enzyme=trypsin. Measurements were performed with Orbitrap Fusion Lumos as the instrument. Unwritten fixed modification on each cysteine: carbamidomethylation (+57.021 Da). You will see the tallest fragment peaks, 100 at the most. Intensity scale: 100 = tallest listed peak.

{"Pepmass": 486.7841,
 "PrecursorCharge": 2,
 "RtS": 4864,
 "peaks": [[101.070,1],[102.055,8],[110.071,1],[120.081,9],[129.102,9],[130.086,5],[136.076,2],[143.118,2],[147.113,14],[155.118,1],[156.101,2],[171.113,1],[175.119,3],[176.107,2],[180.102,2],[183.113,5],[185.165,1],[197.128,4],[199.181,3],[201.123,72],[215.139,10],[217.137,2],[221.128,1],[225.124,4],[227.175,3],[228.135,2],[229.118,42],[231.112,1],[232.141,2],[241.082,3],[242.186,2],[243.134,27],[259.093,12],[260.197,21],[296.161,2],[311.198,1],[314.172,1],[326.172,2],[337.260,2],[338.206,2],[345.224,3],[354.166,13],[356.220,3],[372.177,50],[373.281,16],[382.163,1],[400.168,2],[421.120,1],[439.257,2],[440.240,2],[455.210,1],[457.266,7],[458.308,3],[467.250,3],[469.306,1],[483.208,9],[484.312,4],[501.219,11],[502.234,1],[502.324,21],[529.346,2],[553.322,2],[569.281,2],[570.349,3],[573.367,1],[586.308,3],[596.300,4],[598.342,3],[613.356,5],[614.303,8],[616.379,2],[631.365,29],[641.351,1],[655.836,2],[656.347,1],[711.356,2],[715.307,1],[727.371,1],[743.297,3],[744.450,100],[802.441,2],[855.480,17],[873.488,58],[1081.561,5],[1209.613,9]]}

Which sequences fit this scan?
VELEELLK
Probability correct: 0.99

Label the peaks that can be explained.
y6 744.450
a2 201.123
y7 873.488
int ELE 372.177
b2 229.118
y5 631.365
int EL 243.134
y4 502.324
y2 260.197
y7-H2O 855.480
y3 373.281
y1 147.113
int ELE-H2O 354.166
int EE 259.093
int ELEE 501.219
int EL-CO 215.139
y1-H2O 129.102
Imm-E 102.055
y1-NH3 130.086
y5-H2O 613.356
y4-H2O 484.312
int EL-H2O 225.124
int ELL 356.220
int LL 227.175
int LL-CO 199.181
int EE-H2O 241.082
y2-H2O 242.186
int ELL-H2O 338.206

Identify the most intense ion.
The m/z 744.450 peak is y6, meaning the last 6 residues (LEELLK), charge 1+.